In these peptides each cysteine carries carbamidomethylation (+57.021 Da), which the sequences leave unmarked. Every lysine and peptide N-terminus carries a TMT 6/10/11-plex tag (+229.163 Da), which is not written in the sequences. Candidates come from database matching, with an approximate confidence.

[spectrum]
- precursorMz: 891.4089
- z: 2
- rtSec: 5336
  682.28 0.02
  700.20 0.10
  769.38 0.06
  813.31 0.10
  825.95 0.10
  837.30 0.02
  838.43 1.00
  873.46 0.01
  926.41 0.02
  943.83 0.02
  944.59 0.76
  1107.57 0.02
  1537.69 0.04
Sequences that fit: {"EYCGVPGDGDEELL": "90%"}
Modified residues: only the fixed ones; Calculated mass: 1780.8028 Da; Intensity explained: 85%; Bond coverage: 4 of 13; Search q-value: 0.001; Organism: Homo sapiens; Cleavage: one end was not made by the enzyme; Residues whose order the peaks leave open: E1-C3, G4-V5, P6-D8, G9-E12
Explained peaks: [(944.59, "y9+"), (682.28, "b3+ +EYC"), (838.43, "b5+ +GV"), (1107.57, "b8+ +PGD"), (1537.69, "b12+"), (769.38, "b12++"), (926.41, "y9-H2O+")]

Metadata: This sample is of Homo sapiens origin. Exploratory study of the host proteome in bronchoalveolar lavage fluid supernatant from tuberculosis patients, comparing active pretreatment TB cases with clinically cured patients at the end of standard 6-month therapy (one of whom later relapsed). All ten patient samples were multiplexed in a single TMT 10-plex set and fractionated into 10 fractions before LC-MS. Proteins were subjected to digestion with trypsin. Mass spectrometer Orbitrap Fusion Lumos, fragmentation CID. The fragment scans are low resolution (about ±0.5 m/z).